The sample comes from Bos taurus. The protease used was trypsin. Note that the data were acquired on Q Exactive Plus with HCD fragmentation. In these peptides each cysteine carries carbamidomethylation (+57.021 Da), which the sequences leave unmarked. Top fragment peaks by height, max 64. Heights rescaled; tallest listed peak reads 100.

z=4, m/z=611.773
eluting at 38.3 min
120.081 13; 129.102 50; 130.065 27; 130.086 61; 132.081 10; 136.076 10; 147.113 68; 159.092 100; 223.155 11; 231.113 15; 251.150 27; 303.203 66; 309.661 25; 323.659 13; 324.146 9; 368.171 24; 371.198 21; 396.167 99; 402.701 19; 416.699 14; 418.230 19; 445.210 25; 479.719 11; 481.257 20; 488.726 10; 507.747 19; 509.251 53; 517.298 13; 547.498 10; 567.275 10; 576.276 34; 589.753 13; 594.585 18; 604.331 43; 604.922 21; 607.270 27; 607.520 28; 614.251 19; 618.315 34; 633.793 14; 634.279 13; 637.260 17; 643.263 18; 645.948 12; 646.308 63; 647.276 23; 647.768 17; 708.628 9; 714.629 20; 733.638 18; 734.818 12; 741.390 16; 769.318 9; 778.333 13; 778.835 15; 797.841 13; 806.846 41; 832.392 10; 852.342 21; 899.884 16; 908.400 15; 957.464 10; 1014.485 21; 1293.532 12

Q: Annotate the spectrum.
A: immonium F = 120.081; y1-H2O = 129.102; y1-NH3 = 130.086; y1 = 147.113; immonium W = 159.092; HL-CO internal = 223.155; a2 = 231.113; HL internal = 251.150; y3 = 303.203; b5(2+) = 323.659; HW internal = 324.146; a3 = 368.171; y7(2+) = 371.198; b3 = 396.167; b6(2+) = 416.699; y4 = 418.230; b7(2+) = 445.210; b8-H2O(2+) = 479.719; a4 = 481.257; b8(2+) = 488.726; y10(2+) = 507.747; b4 = 509.251; y5 = 517.298; y11-H2O(2+) = 567.275; y11(2+) = 576.276; b10(2+) = 589.753; y6 = 604.331; prec-H2O(4+) = 607.270; prec-NH3(4+) = 607.520; b16(3+) = 614.251; a5 = 618.315; y12(2+) = 633.793; b17(3+) = 643.263; y18(3+) = 645.948; b5 = 646.308; b19(3+) = 714.629; b20(3+) = 733.638; y14(2+) = 734.818; y7 = 741.390; y15(2+) = 778.333; y15(2+) isotope = 778.835; y16-H2O(2+) = 797.841; y16(2+) = 806.846; b6 = 832.392; b15(2+) = 852.342; y17(2+) = 899.884; y9 = 957.464; y10 = 1014.485; b11 = 1293.532

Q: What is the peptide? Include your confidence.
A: (-17.03)-QFHLHWGSSDDHGSEHSVDGVK
Est. probability: 0.99
Alternatives: none close

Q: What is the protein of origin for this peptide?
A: Carbonic anhydrase 3 (CA3, Q3SZX4), residues 92 to 113.

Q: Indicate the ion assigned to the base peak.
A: mz=159.092; ion=immonium W; description=the immonium ion of tryptophan

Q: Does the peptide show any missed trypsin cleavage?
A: No, none.

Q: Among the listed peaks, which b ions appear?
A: b3, b4, b5, b6, b7, b8, b10, b11, b15, b16, b17, b19 and b20.